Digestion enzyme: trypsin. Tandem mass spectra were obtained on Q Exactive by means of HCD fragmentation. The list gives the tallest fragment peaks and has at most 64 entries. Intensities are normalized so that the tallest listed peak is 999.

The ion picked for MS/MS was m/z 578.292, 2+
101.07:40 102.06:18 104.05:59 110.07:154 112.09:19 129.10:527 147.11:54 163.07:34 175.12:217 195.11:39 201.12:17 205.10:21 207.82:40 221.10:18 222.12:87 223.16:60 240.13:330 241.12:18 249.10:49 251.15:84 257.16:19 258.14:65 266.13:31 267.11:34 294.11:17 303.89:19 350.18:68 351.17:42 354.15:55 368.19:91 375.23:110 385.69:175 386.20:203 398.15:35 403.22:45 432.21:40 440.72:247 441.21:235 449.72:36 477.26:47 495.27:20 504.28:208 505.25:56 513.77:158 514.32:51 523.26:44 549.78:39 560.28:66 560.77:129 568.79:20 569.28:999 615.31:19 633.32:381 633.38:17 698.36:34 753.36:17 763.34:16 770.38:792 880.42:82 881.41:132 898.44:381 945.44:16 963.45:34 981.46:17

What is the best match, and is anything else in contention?
EKQHEESLR
P(correct): 99%
Alternatives: none

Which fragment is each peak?
prec-H2O 2+ = 569.28; y6 = 770.38; y5 = 633.32; y7 = 898.44; b2-H2O = 240.13; y7-H2O 2+ = 440.72; y7-NH3 2+ = 441.21; y1 = 175.12; y4 = 504.28; b3 = 386.20; y6 2+ = 385.69; y8 2+ = 513.77; Imm-H = 110.07; y7-NH3 = 881.41; y3 = 375.23; b3-H2O = 368.19; y7-H2O = 880.42; b2 = 258.14; b4-H2O = 505.25; HE-H2O internal = 249.10; b4 = 523.26; Imm-Q = 101.07; y7 2+ = 449.72; HE internal = 267.11; b8-H2O = 963.45; QH internal = 266.13; a4 = 495.27; KQ internal = 257.16; Imm-R-NH3 = 112.09; y5-H2O = 615.31; a1 = 102.06; b2-NH3 = 241.12; y6-NH3 = 753.36; SL internal = 201.12; b8 = 981.46; b6-H2O = 763.34

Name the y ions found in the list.
y1, y3, y4, y5, y6, y7 and y8.

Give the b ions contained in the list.
b2, b3, b4 and b8.

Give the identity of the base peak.
You are looking at prec-H2O 2+ at m/z 569.28, which corresponds to the whole peptide after loss of water.

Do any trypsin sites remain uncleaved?
It contains 1, located after K2.